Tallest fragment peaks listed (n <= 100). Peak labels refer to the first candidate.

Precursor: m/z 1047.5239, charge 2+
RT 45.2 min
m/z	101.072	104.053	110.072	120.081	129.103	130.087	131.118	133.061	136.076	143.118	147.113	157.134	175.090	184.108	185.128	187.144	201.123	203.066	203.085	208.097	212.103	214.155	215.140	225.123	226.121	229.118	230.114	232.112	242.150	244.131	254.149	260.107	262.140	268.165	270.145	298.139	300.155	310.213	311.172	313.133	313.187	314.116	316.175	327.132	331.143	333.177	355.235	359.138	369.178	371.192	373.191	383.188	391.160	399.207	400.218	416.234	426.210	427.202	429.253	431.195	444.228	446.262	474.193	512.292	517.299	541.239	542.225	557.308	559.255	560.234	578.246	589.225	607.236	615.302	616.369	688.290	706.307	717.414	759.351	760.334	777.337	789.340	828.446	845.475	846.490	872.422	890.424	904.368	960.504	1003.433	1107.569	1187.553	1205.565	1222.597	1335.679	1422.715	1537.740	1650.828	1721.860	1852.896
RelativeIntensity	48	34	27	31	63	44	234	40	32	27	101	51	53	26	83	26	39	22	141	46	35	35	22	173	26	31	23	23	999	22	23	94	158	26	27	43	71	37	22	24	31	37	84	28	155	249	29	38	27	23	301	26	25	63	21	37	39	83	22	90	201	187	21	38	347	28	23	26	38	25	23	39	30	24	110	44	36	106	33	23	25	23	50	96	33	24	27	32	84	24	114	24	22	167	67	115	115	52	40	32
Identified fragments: Imm-Q (101.07), Imm-M (104.05), Imm-F (120.08), y1-H2O (129.10), y1-NH3 (130.09), y1 (147.11), AL-CO internal (157.13), MA-CO internal (175.09), AL internal (185.13), SL internal (201.12), DS internal (203.07), MA internal (203.09), QT-H2O internal (212.10), a2 (214.16), b2-NH3 (225.12), LD internal (229.12), QT internal (230.11), QM-CO internal (232.11), b2 (242.15), y2-H2O (244.13), QM internal (260.11), y2 (262.14), ALD internal (300.16), QMA internal (331.14), y3 (333.18), VALA internal (355.24), ALAD internal (371.19), b3 (373.19), FDQ internal (391.16), QTVA internal (400.22), a4 (416.23), b4-NH3 (427.20), MALD internal (431.20), b4 (444.23), y4 (446.26), y5 (517.30), b5 (557.31), y6 (616.37), y7 (717.41), y8-NH3 (828.45), y8 (845.48), y9 (960.50), y10 (1107.57), y11-NH3 (1205.57), y11 (1222.60), y12 (1335.68), y13 (1422.72), y14 (1537.74), y15 (1650.83), y16 (1721.86), y17 (1852.90)
Peptide matches:
* IQMALDSLDFDQTVALADK	0.99
Modifications: none
Elemental formula: C91H148N22O32S
Calculated monoisotopic mass: 2093.0351 Da
Mass error: -0.9 ppm
Share of listed intensity explained: 75%
Bond coverage: 17 of 18
Neutral mass: 2093.033 Da

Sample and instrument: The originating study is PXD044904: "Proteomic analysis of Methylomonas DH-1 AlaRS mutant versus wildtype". The specimen is from Methylomonas sp. Recorded for this sample: strain: DH-1; material: cells; medium: nitrate mineral salts medium with 20% methane. Digestion enzyme: trypsin. Fragment spectra were generated by HCD and measured on Q Exactive Plus.